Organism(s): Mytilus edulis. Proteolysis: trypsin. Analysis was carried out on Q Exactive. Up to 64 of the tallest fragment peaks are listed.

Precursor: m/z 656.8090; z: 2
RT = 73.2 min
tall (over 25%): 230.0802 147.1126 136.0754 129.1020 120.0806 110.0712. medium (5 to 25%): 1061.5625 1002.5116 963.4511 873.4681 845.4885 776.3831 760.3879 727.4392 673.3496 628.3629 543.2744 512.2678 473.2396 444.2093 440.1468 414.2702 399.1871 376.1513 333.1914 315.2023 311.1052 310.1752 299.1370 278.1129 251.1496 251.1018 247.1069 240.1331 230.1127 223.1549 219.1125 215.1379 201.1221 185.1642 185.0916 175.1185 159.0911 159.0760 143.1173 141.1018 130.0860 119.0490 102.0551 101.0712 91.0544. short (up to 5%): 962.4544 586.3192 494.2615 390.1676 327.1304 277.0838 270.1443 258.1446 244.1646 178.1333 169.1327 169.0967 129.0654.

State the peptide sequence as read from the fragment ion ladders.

The precursor appears at m/z 656.8090 with charge 2+; its neutral mass is 1311.603 Da.

y ions read from the C-terminal end; the starting point is water plus a proton (19.018):
y1 147.1126: +128.0948 = K
y2 310.1752: +163.0626 = Y
y3 473.2396: +163.0644 = Y
y4 586.3192: +113.0796 = L/I
y5 673.3496: +87.0304 = S
y6 760.3879: +87.0383 = S
y7 873.4681: +113.0802 = L/I
y8 1002.5116: +129.0435 = E
What remains between the final y ion and the whole peptide (MH+)? 310.10 = a gap (could be M(+15.99) + Y, in either order)

The b series is read from the N-terminus and starts from a proton (1.007):
b2 311.1052: +310.0979 = a gap (could be M(+15.99) + Y, in either order)
b3 440.1468: +129.0416 = E

From these steps alone: [310.0979]ELSSLYYK. L = Leu or Ile.

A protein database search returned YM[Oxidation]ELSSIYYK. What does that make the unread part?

Gap 310.0979 -> YM[Oxidation] (310.099)
Peptide mass: 1311.606 Da (calculated).

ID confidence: 0.99
Annotation: 102.0551 is imm. E; 129.1020 is y1-18; 130.0860 is y1-17; 136.0754 is imm. Y; 147.1126 is y1; 247.1069 is b2-64; 310.1752 is y2; 311.1052 is b2; 376.1513 is b3-64; 390.1676 is int(M[Oxidation]EL); 440.1468 is b3; 473.2396 is y3; 586.3192 is y4; 673.3496 is y5; 760.3879 is y6; 776.3831 is b7-64; 873.4681 is y7; 1002.5116 is y8